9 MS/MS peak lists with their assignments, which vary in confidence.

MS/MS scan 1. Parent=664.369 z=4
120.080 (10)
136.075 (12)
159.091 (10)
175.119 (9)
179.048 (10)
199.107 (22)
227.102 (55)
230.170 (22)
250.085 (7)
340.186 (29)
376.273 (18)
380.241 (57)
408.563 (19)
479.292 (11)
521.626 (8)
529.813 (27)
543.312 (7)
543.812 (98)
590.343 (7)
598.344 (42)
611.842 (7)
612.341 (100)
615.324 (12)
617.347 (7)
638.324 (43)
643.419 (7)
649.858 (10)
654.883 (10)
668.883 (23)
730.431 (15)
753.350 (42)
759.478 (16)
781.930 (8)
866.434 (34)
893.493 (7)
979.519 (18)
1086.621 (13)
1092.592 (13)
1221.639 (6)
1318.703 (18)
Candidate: (tmt)-GK(tmt)DPTEHIPEIILN(deam)NFTTR 98%
Assignments:
| m/z | ion |
|---|---|
| 120.080 | imm F |
| 175.119 | y1 |
| 199.107 | internal-PT |
| 227.102 | internal-PE |
| 230.170 | whole tag |
| 340.186 | internal-IPE |
| 380.241 | b3++ |
| 408.563 | b7+++ |
| 479.292 | b5++ |
| 521.626 | b10+++ |
| 543.812 | b6++ |
| 612.341 | b7++ |
| 638.324 | y5 |
| 668.883 | b8++ |
| 753.350 | y6 |
| 759.478 | b3 |
| 781.930 | b10++ |
| 866.434 | y7 |
| 979.519 | y8 |
| 1086.621 | b6 |
| 1092.592 | y9 |
| 1221.639 | y10 |
| 1318.703 | y11 |

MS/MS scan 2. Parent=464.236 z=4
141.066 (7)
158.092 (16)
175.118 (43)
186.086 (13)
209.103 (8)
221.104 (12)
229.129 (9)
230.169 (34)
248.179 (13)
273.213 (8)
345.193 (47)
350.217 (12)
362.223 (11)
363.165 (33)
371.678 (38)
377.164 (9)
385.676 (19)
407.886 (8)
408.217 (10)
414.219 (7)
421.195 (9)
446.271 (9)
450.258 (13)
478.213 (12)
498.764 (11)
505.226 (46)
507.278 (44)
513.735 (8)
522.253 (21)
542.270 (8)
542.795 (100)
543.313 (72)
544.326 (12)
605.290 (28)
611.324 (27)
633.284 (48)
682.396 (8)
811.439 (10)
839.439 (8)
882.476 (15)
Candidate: (tmt)-N(deam)C(cam)QHANAERPTVAR 98%
Assignments:
| m/z | ion |
|---|---|
| 158.092 | y1-NH3 |
| 175.118 | y1 |
| 186.086 | internal-AN |
| 209.103 | internal-HA |
| 229.129 | y2-NH3 |
| 230.169 | whole tag |
| 345.193 | b1 |
| 350.217 | y6++ |
| 377.164 | b4-NH3++ |
| 385.676 | b4++ |
| 407.886 | y11+++ |
| 408.217 | y11+++ isotope |
| 421.195 | b5++ |
| 446.271 | y4 |
| 450.258 | y8++ |
| 478.213 | b6++ |
| 498.764 | y9-NH3++ |
| 505.226 | b2 |
| 507.278 | y9++ |
| 513.735 | b7++ |
| 542.795 | y10++ |
| 605.290 | a3 |
| 611.324 | y11++ |
| 633.284 | b3 |
| 682.396 | y6-NH3 |
| 811.439 | y7-NH3 |
| 882.476 | y8-NH3 |

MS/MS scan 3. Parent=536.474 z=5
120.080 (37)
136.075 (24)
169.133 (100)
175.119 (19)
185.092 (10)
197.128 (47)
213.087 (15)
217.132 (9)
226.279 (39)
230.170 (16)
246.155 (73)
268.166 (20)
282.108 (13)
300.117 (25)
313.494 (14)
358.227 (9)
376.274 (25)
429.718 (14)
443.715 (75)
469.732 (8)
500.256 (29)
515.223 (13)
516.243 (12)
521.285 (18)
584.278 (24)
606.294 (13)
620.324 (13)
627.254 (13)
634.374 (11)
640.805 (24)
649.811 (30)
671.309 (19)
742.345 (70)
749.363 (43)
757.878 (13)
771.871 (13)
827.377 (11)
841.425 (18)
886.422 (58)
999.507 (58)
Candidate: (tmt)-FNEEHIPDSPFVVPVASPS(-h2o)GDAR 55%; (tmt)-FNEEHIPDSPFVVPVASPSGD(-h2o)AR 25%
Positional isomers that this scan does not fully resolve.
Assignments for the first candidate:
| m/z | ion |
|---|---|
| 120.080 | imm F |
| 169.133 | internal-VP-CO |
| 175.119 | y1 |
| 185.092 | internal-SP |
| 197.128 | internal-VP |
| 213.087 | internal-PD |
| 230.170 | whole tag |
| 246.155 | y2 |
| 268.166 | internal-PVA |
| 282.108 | internal-PDS-H2O |
| 300.117 | internal-PDS |
| 443.715 | b5++ |
| 469.732 | y10++ |
| 500.256 | b6++ |
| 584.278 | y6 |
| 606.294 | b8++ |
| 620.324 | b3 |
| 640.805 | b9-H2O++ |
| 649.811 | b9++ |
| 671.309 | y7 |
| 742.345 | y8 |
| 749.363 | b4 |
| 771.871 | b11++ |
| 886.422 | b5 |
| 999.507 | b6 |

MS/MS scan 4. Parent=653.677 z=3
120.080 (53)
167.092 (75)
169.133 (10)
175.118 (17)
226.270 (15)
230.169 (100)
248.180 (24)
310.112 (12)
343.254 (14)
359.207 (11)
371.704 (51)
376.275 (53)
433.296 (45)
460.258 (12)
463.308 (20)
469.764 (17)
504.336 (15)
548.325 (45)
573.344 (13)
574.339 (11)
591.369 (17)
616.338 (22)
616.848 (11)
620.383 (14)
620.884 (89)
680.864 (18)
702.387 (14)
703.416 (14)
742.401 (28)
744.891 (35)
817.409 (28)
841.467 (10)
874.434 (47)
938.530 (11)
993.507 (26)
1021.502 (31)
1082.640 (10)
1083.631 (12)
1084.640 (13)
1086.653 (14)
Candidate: (tmt)-ETLEDGFPVH(cam)DGK(tmt) 75%
Assignments:
| m/z | ion |
|---|---|
| 120.080 | imm F |
| 230.169 | whole tag |
| 310.112 | internal-H(cam)D |
| 359.207 | b1 |
| 371.704 | y4++ |
| 376.275 | y1 |
| 433.296 | y2 |
| 460.258 | b2 |
| 469.764 | y6++ |
| 548.325 | y3 |
| 573.344 | b3 |
| 702.387 | b4 |
| 742.401 | y4 |
| 817.409 | b5 |
| 841.467 | y5 |
| 874.434 | b6 |
| 938.530 | y6 |
| 993.507 | a7 |
| 1021.502 | b7 |

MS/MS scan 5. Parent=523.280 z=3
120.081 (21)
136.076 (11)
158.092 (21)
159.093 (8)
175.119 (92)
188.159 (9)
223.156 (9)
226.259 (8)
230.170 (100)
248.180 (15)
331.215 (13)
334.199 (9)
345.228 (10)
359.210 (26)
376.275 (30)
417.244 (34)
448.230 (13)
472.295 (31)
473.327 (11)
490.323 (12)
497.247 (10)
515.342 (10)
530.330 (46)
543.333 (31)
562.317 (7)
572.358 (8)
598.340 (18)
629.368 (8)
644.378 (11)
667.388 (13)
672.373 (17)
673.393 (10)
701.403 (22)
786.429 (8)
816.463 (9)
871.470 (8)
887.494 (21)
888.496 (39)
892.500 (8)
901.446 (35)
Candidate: (tmt)-ELAENN(deam)HILER 85%; (tmt)-ELAEN(deam)NHILER 10%
Positional isomers that this scan does not fully resolve.
Assignments for the first candidate:
| m/z | ion |
|---|---|
| 158.092 | y1-NH3 |
| 175.119 | y1 |
| 230.170 | whole tag |
| 331.215 | a1 |
| 334.199 | y5++ |
| 359.210 | b1 |
| 417.244 | y3 |
| 472.295 | b2 |
| 515.342 | a3 |
| 530.330 | y4 |
| 543.333 | b3 |
| 644.378 | a4 |
| 667.388 | y5 |
| 672.373 | b4 |
| 786.429 | b5 |
| 901.446 | b6 |

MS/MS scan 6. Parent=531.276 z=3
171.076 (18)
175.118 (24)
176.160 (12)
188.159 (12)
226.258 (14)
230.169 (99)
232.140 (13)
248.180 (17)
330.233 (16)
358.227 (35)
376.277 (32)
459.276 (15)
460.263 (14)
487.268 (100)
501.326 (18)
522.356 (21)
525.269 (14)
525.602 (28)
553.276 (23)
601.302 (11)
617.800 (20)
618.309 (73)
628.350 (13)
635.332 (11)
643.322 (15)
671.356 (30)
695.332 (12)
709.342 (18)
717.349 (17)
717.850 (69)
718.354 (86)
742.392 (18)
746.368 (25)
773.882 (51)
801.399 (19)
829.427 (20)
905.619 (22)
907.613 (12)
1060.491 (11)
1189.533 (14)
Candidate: (tmt)-QEMQSAGSQR(me2)GR 80%
Assignments:
| m/z | ion |
|---|---|
| 175.118 | y1 |
| 230.169 | whole tag |
| 232.140 | y2 |
| 330.233 | a1 |
| 358.227 | b1 |
| 459.276 | a2 |
| 487.268 | b2 |
| 525.269 | precursor-H2O+++ |
| 525.602 | precursor-NH3+++ |
| 553.276 | y10++ |
| 617.800 | y11++ |
| 618.309 | b3 |
| 671.356 | y6-NH3 |
| 742.392 | y7-NH3 |
| 746.368 | b4 |
| 829.427 | y8-NH3 |

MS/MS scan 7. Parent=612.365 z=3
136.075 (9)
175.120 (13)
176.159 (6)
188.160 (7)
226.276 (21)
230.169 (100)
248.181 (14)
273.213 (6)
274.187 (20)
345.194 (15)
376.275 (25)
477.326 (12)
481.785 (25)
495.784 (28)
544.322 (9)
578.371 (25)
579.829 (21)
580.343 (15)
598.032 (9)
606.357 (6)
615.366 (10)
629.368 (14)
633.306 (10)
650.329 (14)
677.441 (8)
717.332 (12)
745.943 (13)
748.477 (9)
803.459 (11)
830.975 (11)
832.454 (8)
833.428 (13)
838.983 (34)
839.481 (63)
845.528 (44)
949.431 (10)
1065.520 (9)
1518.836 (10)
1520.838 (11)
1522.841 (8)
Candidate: (tmt)-N(deam)SSNK(tmt)PAVTTK(tmt) 98%
Assignments:
| m/z | ion |
|---|---|
| 230.169 | whole tag |
| 345.194 | b1 |
| 376.275 | y1 |
| 477.326 | y2 |
| 495.784 | b5++ |
| 578.371 | y3 |
| 579.829 | b7++ |
| 606.357 | precursor-H2O+++ |
| 629.368 | b8++ |
| 633.306 | b4 |
| 677.441 | y4 |
| 745.943 | y10++ |
| 748.477 | y5 |
| 845.528 | y6 |

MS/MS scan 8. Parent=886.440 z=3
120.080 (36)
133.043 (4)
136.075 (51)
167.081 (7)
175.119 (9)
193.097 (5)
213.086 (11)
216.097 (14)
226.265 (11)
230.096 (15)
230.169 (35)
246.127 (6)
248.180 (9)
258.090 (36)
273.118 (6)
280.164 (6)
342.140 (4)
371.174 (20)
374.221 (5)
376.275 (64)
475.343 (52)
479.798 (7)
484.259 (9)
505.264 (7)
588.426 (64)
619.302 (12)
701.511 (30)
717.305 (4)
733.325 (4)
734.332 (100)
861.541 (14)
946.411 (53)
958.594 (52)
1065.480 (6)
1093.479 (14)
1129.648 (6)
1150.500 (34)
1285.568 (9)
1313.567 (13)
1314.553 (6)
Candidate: (tmt)-SGMNDPDFGYSQGNPC(cam)ILVK(tmt) 99%
Assignments:
| m/z | ion |
|---|---|
| 120.080 | imm F |
| 133.043 | imm C(cam) |
| 136.075 | imm Y |
| 213.086 | internal-DP |
| 216.097 | internal-SQ |
| 230.096 | internal-PC(cam)-CO |
| 230.169 | whole tag |
| 258.090 | internal-PC(cam) |
| 273.118 | internal-SQG |
| 371.174 | internal-PC(cam)I |
| 374.221 | b2 |
| 376.275 | y1 |
| 475.343 | y2 |
| 479.798 | y6++ |
| 484.259 | internal-PC(cam)IL |
| 505.264 | b3 |
| 588.426 | y3 |
| 619.302 | b4 |
| 701.511 | y4 |
| 717.305 | b5-NH3 |
| 734.332 | b5 |
| 861.541 | y5 |
| 946.411 | b7 |
| 958.594 | y6 |
| 1065.480 | a8 |
| 1093.479 | b8 |
| 1129.648 | y8 |
| 1150.500 | b9 |
| 1285.568 | a10 |
| 1313.567 | b10 |

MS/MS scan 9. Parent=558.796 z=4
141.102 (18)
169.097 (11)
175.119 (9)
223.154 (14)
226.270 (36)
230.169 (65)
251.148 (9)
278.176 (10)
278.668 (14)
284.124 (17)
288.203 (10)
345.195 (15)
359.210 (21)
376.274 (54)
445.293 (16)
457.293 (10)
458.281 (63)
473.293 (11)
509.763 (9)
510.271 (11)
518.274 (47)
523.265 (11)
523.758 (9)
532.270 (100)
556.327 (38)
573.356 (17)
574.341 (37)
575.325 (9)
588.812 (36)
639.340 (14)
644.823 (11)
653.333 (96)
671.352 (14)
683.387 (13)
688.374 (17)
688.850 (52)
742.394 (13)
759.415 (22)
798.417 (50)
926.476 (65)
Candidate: (tmt)-EVPQDQHLEAPADQS(-h2o)K(tmt) 90%
Assignments:
| m/z | ion |
|---|---|
| 141.102 | internal-AP-CO |
| 169.097 | internal-AP |
| 223.154 | y2++ |
| 230.169 | whole tag |
| 251.148 | internal-HL |
| 278.176 | y3-H2O++ |
| 278.668 | y3-NH3++ |
| 284.124 | internal-PAD |
| 359.210 | b1 |
| 376.274 | y1 |
| 445.293 | y2 |
| 458.281 | b2 |
| 523.265 | b7-H2O++ |
| 523.758 | b7-NH3++ |
| 532.270 | b7++ |
| 556.327 | y3-NH3 |
| 573.356 | y3 |
| 588.812 | b8++ |
| 644.823 | b9-NH3++ |
| 653.333 | b9++ |
| 671.352 | y4-NH3 |
| 683.387 | b4 |
| 688.374 | y4 |
| 688.850 | b10++ |
| 742.394 | y5-NH3 |
| 759.415 | y5 |
| 798.417 | b5 |
| 926.476 | b6 |

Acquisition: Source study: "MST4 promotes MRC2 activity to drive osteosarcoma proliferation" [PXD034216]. Sample from Homo sapiens. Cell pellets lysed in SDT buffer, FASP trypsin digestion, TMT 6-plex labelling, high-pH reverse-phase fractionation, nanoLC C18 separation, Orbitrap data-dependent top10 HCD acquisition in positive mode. Conditions of this sample: strain: SaOS-2; material: osteosarcoma cells; tmt mix: MST4 overexpression and empty vector control, three replicates each. The proteins had been digested by trypsin. The instrument was Orbitrap Fusion, and the fragmentation method was HCD.